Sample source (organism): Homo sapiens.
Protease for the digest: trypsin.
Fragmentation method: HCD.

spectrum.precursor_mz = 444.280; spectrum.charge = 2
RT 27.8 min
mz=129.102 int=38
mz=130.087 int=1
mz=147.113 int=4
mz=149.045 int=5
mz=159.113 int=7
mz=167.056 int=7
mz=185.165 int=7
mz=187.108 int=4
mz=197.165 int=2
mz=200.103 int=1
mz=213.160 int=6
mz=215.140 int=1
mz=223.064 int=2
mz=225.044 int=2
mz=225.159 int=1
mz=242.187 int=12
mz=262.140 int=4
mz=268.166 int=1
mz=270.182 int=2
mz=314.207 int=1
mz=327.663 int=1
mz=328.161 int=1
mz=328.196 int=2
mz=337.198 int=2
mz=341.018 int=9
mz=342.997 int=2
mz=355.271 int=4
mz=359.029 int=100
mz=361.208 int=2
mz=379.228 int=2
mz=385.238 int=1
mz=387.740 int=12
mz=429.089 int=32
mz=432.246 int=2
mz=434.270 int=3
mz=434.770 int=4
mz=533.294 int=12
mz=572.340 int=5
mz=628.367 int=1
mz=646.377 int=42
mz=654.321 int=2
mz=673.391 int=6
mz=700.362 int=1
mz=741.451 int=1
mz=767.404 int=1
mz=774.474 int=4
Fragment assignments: 129.102 (y1-18); 130.087 (y1-17); 147.113 (y1); 225.159 (b2-17); 242.187 (b2); 262.140 (y2); 355.271 (b3); 361.208 (y3); 379.228 (y7-17^2); 387.740 (y7^2); 432.246 (y4); 533.294 (y5); 628.367 (y6-18); 646.377 (y6); 741.451 (b7); 774.474 (y7)
Top hit: LKITAVDK
Match probability: 0.90
Not ruled out: nothing close
Explained intensity: 39% | From protein: Rap1 GTPase-GDP dissociation stimulator 1 (RAP1GDS1, P52306) | Position in protein: 11-18 | Organism: Homo sapiens